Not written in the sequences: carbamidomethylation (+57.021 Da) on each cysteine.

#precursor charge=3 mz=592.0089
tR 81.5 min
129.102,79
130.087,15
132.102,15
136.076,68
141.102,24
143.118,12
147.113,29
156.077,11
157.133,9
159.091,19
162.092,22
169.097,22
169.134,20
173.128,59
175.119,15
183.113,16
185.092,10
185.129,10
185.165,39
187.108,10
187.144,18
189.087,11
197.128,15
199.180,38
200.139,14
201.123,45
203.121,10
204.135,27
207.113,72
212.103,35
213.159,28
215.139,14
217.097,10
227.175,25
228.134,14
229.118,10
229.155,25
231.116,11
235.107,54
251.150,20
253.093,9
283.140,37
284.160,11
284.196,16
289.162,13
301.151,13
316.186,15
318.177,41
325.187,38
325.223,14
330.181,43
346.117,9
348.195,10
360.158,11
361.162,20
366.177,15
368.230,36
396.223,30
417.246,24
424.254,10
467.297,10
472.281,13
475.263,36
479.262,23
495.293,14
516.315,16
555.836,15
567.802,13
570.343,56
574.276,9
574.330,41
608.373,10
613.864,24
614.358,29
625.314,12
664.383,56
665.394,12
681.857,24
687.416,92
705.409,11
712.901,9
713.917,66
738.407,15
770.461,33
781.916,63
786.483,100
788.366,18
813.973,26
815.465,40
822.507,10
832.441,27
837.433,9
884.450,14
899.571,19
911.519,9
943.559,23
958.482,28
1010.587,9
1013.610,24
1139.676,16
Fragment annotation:
129.102 y1-H2O+
130.087 y1-NH3+
147.113 y1+
187.108 y2-NH3+
204.135 y2+
207.113 a2+
217.097 b2-H2O+
235.107 b2+
284.160 SPV internal
301.151 y3-NH3+
318.177 y3+
325.223 PVK internal
330.181 b3-H2O+
348.195 b3+
417.246 y4+
472.281 y9++
516.315 y5+
570.343 y11++
613.864 y12++
664.383 y13++
705.409 y14-NH3++
713.917 y14++
770.461 y15++
813.973 y16++
815.465 y8+
943.559 y9+
1139.676 y11+
Potential peptides:
1. FSIVTSPVKGELVVNGK (near certain)
Monoisotopic mass: 1773.0036 Da
Error: +0.7 ppm
Matched intensity: 33%
Measured neutral mass: 1773.005 Da

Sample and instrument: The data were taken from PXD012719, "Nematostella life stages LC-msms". Sample organism: Nematostella vectensis. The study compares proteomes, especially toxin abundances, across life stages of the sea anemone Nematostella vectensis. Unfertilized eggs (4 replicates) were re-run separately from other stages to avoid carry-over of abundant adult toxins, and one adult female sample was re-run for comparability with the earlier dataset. For digestion, trypsin was used. How were the spectra acquired? On Q Exactive, using HCD.